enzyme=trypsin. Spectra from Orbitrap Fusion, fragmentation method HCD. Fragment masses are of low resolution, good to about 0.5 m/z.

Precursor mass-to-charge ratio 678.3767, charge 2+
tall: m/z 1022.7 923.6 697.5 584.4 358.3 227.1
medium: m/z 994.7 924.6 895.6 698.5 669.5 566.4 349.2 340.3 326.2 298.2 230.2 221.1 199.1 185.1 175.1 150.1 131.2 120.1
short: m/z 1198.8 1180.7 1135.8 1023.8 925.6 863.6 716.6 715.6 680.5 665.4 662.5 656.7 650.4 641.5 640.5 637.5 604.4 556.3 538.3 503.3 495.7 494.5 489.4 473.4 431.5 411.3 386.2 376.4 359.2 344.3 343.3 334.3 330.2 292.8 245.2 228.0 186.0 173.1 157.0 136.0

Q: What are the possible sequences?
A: {"(tmt)-QPELPEVIAM": "99%"}

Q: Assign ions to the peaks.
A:
150.1  y(1)+
221.1  y(2)+
334.3  y(3)+
358.3  b(1)+
584.4  b(3)+
697.5  b(4)+
923.6  b(6)+
1022.7  b(7)+
1135.8  b(8)+
566.4  b(3)-H2O+
680.5  b(4)-NH3+
330.2  a(1)+
556.3  a(3)+
895.6  a(6)+
994.7  a(7)+
359.2  b(1)+ M+1
698.5  b(4)+ M+1
924.6  b(6)+ M+1
1023.8  b(7)+ M+1